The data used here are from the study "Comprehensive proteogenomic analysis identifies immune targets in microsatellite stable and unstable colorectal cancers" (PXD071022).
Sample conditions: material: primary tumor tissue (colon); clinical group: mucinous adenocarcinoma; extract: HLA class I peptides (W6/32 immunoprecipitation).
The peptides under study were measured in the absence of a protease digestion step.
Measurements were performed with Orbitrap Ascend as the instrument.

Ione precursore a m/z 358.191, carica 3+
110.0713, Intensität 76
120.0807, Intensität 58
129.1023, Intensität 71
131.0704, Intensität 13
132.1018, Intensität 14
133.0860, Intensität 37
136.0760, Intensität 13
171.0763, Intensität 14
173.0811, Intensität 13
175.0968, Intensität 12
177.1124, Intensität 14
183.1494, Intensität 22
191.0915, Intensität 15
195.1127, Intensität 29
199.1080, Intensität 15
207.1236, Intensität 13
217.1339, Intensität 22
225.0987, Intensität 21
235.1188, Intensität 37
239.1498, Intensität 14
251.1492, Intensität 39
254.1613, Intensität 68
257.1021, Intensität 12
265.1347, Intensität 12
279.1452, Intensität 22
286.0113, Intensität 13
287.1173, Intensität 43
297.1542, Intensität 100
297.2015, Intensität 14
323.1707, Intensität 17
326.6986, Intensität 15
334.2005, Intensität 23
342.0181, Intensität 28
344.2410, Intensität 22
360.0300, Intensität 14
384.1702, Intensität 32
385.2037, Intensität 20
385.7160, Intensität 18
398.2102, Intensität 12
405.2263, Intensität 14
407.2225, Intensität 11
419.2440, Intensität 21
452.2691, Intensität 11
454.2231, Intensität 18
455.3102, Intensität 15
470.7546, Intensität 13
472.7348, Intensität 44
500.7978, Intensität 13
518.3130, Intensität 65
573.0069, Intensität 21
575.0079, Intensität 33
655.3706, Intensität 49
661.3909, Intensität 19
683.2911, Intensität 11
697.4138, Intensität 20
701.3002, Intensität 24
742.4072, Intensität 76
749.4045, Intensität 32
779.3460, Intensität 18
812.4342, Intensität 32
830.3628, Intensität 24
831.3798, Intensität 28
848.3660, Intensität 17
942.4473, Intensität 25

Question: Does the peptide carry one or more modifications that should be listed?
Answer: No, nothing to report.

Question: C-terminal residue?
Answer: The residue is leucine or isoleucine (L/I).

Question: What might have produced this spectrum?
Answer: KSDSHVRML (near certain, 99%)

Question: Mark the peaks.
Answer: imm(H) at 110.0713, y1 at 132.1018, b2-17 at 199.1080, y4-17^2 at 251.1492, y3 at 419.2440, y8^2 at 472.7348, y4 at 518.3130, y5 at 655.3706, y6 at 742.4072

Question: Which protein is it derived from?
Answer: Integrator complex subunit 13 (INTS13, Q9NVM9), residues 167 to 175.

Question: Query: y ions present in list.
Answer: y1, y3, y4, y5, y6 and y8.

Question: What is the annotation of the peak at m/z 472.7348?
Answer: The signal at m/z 472.7348 corresponds to y8^2, namely the last 8 residues (SDSHVRML), charge 2+.